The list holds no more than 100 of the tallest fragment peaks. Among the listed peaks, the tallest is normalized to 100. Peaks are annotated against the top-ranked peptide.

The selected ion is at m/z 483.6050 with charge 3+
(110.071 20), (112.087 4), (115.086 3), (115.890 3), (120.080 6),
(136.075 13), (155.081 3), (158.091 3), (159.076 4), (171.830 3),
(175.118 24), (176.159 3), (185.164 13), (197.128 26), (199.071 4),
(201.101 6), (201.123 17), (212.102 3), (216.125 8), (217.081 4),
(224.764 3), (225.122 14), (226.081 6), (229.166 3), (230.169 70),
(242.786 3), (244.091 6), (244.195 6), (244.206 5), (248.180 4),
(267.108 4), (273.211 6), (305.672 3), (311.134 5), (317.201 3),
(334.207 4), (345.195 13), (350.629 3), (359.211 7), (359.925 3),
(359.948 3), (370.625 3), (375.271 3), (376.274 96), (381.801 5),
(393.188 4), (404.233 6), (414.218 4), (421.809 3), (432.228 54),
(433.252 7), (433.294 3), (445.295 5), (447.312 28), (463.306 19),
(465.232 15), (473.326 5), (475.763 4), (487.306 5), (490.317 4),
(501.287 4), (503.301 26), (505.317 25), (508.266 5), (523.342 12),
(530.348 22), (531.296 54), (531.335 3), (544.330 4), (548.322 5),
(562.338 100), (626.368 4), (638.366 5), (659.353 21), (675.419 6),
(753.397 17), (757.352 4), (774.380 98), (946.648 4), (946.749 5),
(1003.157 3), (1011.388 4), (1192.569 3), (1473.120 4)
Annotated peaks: 376.274 = y1, 505.317 = y2, 562.338 = y3, 675.419 = y4, 345.195 = b1, 432.228 = b2, 531.296 = b3, 659.353 = b4, 774.380 = b5, 487.306 = y2-H2O, 544.330 = y3-H2O, 414.218 = b2-H2O, 757.352 = b5-NH3, 317.201 = a1, 404.233 = a2, 503.301 = a3, 244.091 = internal QD, 230.169 = cleaved tag
Candidate: (tmt)-DSVQDIGEK(tmt)
Estimated probability: 99%
Molecular formula: C56[13C]8H107N13[15N]2O22; Error: +0.5 ppm; Cleavages seen: 8 of 8; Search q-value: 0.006; From protein: Uncharacterized protein (CHLRE_16g678808v5, A0A2K3CU23); Species: Chlamydomonas reinhardtii; Neutral mass: 1447.793 Da; Order not shown by the fragments: none

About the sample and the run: The sample derives from Chlamydomonas reinhardtii. Sample conditions: method: TMT 6-plex, Q Exactive Plus. The proteins were cleaved with trypsin. Fragmented by HCD.